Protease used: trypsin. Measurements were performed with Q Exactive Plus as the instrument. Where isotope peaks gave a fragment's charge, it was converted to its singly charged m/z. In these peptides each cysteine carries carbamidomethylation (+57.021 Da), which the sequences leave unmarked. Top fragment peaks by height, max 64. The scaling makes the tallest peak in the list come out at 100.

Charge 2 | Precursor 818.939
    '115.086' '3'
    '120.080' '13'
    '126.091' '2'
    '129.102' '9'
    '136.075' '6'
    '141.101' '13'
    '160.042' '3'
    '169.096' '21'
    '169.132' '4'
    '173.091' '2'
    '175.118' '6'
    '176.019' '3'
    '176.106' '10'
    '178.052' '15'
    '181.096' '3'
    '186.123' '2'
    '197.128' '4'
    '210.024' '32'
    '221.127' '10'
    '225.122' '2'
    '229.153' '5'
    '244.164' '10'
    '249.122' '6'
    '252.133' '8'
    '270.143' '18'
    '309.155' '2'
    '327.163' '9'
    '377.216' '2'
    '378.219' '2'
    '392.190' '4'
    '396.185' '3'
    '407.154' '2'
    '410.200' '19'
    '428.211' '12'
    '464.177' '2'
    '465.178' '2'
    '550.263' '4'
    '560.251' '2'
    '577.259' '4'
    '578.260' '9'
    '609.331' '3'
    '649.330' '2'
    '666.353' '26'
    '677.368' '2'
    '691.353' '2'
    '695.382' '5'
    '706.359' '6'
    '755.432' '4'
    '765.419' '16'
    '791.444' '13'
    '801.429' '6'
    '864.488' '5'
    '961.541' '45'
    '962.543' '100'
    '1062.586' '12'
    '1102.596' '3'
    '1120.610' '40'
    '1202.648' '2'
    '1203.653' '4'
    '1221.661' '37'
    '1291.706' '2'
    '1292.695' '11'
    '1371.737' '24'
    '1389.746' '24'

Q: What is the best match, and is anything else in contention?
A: FTPATGTPVVGGLTYR
How sure: confident, 99%

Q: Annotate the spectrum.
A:
120.080	imm. F
136.075	imm. Y
175.118	y1
221.127	a2
249.122	b2
252.133	int(TPA-H2O)
270.143	int(TPA)
327.163	int(PATG)
428.211	int(PATGT)
609.331	y5
649.330	y6-NH3
666.353	y6
765.419	y7
864.488	y8
961.541	y9
1062.586	y10
1202.648	y12-H2O

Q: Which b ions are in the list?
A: b2.

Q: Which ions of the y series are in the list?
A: y1, y5, y6, y7, y8, y9 and y10.

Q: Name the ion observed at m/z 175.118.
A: Ion y1 is the peak at m/z 175.118: the last residue (R), charge 1+.